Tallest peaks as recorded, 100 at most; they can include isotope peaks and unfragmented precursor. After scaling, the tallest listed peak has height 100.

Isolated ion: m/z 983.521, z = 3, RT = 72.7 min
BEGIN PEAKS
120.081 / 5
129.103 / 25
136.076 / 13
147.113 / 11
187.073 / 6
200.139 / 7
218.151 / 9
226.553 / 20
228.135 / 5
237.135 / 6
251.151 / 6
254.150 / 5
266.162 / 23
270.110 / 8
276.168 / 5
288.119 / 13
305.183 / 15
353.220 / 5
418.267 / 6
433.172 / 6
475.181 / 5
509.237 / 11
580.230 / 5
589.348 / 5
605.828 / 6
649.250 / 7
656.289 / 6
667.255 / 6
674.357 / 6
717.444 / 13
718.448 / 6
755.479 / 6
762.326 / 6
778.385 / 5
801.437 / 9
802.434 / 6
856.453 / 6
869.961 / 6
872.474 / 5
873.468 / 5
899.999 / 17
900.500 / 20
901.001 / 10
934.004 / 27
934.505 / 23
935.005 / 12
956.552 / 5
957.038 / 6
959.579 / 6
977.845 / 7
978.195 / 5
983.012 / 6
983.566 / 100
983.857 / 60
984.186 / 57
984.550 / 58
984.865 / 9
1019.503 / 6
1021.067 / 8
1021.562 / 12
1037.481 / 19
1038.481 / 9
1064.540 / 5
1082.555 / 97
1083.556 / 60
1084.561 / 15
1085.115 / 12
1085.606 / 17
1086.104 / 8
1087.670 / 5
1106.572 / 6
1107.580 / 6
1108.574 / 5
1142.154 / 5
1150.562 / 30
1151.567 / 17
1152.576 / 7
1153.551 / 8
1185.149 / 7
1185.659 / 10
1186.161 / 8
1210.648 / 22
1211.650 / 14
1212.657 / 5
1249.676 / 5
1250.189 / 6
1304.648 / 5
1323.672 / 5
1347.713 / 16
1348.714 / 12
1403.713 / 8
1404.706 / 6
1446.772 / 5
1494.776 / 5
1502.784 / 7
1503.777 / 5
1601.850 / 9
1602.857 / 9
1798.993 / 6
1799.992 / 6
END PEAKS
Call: DATYESLKEIPGVVVHKPEGAFYLSAK, 99%
Modifications: none
Matched intensity: 62%
Backbone bonds with an ion: 20 of 26
From protein: Aminotransferase (Ferpe_1560, H9UDN4)
Protein's organism: Fervidobacterium pennivorans
Precursor neutral mass: 2947.541 Da
Order not fixed by the main ion series: D1-A2, P11-G12, P18-E19, G20-Y23
Peak labels: 1082.56 (y10) | 1083.56 (y10 isotope) | 1150.56 (b10) | 934.00 (b17++) | 129.10 (y1-H2O) | 934.51 (b17++ isotope) | 266.16 (int HK) | 1210.65 (y11) | 900.50 (y17++ isotope) | 1037.48 (b9) | 1151.57 (b10 isotope) | 900.00 (y17++) | 1347.71 (y12) | 1084.56 (y10 2nd isotope) | 305.18 (y3) | 1211.65 (y11 isotope) | 136.08 (Y immonium) | 288.12 (b3) | 935.01 (b17++ 2nd isotope) | 1021.56 (y19++ isotope) | 1348.71 (y12 isotope) | 1085.12 (y20++) | 147.11 (y1) | 901.00 (y17++ 2nd isotope) | 1185.66 (y22++ isotope) | 1601.85 (b15) | 801.44 (b15++) | 1602.86 (b15 isotope) | 1038.48 (b9 isotope) | 218.15 (y2) | 1186.16 (y22++ 2nd isotope) | 1021.07 (y19++) | 270.11 (b3-H2O) | 1403.71 (b13) | 977.85 (precursor-NH3+++) | 1185.15 (y22++) | 649.25 (b6-H2O) | 1502.78 (b14) | 200.14 (y2-H2O) | 1152.58 (b10 2nd isotope) | 1799.99 (y17 isotope) | 674.36 (y12++) | 433.17 (b4-H2O) | 418.27 (y4) | 856.45 (y8) | 762.33 (b7-H2O) | 1798.99 (y17) | 187.07 (b2) | 869.96 (b16++) | 605.83 (y11++) | 667.26 (b6) | 1404.71 (b13 isotope) | 237.14 (int VH) | 353.22 (int PGVV) | 589.35 (int PGVVVH) | 254.15 (int PGV) | 120.08 (F immonium) | 1064.54 (y10-H2O) | 1249.68 (y23++) | 1212.66 (y11 2nd isotope) | 1503.78 (b14 isotope) | 956.55 (y18++) | 1446.77 (y13) | 1304.65 (b12) | 580.23 (b5)

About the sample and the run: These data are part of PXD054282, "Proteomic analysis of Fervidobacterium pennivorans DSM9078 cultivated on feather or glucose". The sample was sourced from Fervidobacterium pennivorans DSM 9078. Recorded for this sample: strain: DSM 9078; genome: CP003260. Protein digestion was performed with trypsin. Instrument: Orbitrap Exploris 480.